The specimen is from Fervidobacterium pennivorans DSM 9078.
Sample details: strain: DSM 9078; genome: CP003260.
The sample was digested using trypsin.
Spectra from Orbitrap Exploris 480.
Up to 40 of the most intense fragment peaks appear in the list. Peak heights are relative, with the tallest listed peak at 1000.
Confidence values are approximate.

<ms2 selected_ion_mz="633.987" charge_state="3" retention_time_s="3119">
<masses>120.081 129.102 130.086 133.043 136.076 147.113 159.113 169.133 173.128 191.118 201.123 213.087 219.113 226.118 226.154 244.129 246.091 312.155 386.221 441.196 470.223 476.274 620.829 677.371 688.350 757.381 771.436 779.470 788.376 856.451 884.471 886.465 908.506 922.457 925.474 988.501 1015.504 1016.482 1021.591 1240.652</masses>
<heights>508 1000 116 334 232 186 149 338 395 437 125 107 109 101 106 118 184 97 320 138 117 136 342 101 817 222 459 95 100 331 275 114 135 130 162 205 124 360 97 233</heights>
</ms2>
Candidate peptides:
* SLDVRGEVC(+57.02)PVPDVETK - very likely
Mods: carbamidomethylation on C9; Chemical formula: C80H134N22O29S; Matched intensity: 47%; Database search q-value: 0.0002; From protein: Redox protein, regulator of disulfide bond formation (Ferpe_0831, H9UBQ4); Location: 9-25; Neutral mass: 1898.939 Da
Explained peaks:
- y1-18, 129.102
- y1-17, 130.086
- immonium C(cam), 133.043
- y1, 147.113
- a2, 173.128
- b2, 201.123
- internal VPD, 312.155
- internal PDVE, 441.196
- y4, 476.274
- y6, 688.350
- b7, 757.381
- b8, 856.451
- y8, 884.471
- b9, 1016.482